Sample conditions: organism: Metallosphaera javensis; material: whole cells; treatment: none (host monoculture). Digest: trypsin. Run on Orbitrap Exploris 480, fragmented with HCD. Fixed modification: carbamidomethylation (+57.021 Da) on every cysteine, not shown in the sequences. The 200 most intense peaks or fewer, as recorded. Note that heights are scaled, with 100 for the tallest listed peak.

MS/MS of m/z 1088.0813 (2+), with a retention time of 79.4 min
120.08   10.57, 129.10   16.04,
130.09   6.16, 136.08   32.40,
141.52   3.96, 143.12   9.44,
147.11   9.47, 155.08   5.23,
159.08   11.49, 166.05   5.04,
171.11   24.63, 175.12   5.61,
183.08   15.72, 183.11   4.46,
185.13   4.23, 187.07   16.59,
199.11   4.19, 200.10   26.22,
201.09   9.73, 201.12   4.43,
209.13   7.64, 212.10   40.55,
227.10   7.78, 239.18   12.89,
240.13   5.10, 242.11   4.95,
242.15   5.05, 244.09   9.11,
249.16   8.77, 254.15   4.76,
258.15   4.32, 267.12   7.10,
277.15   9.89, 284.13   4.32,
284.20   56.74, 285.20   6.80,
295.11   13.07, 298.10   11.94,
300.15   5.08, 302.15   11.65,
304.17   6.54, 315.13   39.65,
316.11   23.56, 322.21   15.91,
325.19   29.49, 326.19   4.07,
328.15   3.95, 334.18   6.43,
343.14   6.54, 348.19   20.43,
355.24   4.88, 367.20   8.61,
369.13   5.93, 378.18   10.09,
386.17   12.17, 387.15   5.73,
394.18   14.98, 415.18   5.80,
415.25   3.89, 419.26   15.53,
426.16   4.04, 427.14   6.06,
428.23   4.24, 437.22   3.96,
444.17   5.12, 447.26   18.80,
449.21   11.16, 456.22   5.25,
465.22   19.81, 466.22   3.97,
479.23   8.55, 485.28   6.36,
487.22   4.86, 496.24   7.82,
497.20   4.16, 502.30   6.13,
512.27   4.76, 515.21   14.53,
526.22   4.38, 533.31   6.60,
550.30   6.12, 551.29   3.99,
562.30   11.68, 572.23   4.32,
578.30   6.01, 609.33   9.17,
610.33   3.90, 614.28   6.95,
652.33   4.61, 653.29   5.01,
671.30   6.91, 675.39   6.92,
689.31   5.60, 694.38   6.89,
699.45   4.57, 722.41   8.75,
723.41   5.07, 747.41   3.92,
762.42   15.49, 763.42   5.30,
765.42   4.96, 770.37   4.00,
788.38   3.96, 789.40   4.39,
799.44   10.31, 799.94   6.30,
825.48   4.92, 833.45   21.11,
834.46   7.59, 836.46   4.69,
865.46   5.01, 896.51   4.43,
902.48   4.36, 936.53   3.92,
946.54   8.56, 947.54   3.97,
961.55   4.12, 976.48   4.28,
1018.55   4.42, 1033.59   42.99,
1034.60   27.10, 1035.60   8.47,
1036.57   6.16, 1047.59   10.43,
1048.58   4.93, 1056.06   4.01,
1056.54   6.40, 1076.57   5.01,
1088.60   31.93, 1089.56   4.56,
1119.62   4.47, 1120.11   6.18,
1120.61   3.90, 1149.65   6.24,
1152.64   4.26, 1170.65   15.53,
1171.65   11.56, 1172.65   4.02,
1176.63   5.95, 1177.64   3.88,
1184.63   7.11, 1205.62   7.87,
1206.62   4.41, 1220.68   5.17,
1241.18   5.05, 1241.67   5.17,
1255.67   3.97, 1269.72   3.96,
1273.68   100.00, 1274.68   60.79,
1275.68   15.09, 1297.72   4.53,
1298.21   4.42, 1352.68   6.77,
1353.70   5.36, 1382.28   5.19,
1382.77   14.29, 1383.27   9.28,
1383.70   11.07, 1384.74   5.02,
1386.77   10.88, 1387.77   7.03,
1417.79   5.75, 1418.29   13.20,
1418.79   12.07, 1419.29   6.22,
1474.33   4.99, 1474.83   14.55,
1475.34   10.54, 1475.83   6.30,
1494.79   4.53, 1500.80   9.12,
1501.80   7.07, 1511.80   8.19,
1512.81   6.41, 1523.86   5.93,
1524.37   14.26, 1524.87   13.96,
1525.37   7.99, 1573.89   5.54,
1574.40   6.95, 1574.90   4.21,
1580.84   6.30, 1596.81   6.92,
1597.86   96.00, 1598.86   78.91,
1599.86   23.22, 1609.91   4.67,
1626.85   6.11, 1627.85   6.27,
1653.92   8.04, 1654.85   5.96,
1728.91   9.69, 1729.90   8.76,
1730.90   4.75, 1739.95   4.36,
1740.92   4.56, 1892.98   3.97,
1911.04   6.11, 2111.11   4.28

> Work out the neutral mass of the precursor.
The neutral mass is 2174.148 Da, from (m/z − 1.00728) × 2.

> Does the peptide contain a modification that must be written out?
No reportable modification.

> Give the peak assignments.
147.11 y1 +K, 378.18 y3 +CA, 449.21 y4 +A, 562.30 y5 +L, 675.39 y6 +L, 762.42 y7 +S, 833.45 y8 +A, 946.54 y9 +I, 1047.59 y10 +T, 1176.63 y11 +E, 1273.68 y12 +P, 1386.77 y13 +L, 1597.86 y15 +PN, 799.44 y15^2+, 1728.91 y16 +M, 171.11 b2 +VA, 284.20 b3 +I, 447.26 b4 +Y, 578.30 b5 +M, 789.40 b7 +PN, 902.48 b8 +L, 129.10 y1-18, 130.09 y1-17, 201.12 y2-17, 1255.67 y12-18, 1580.84 y15-17, 143.12 a2, 419.26 a4, 550.30 a5, 325.19 PNL internal, 328.15 PET internal, 348.19 AIY internal, 456.22 MPNL internal, 479.23 AIYM internal, 652.33 PNLPET internal, 136.08 Imm-Y, 285.20 b3 isotope, 326.19 PNL internal isotope, 763.42 y7 isotope, 799.94 y15^2+ isotope, 834.46 y8 isotope, 947.54 y9 isotope, 1048.58 y10 isotope, 1177.64 y11 isotope, 1274.68 y12 isotope, 1275.68 y12 2nd isotope, 1387.77 y13 isotope, 1598.86 y15 isotope, 1599.86 y15 2nd isotope, 1729.90 y16 isotope, 1730.90 y16 2nd isotope

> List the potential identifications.
VAIYMPNLPETIASLLACAK
Certainty: 99%

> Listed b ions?
b2, b3, b4, b5, b7 and b8.

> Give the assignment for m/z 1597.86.
m/z 1597.86, ion y15, the last 15 residues (PNLPETIASLLACAK), charge 1+.

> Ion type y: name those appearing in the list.
y1, y3, y4, y5, y6, y7, y8, y9, y10, y11, y12, y13, y15 and y16.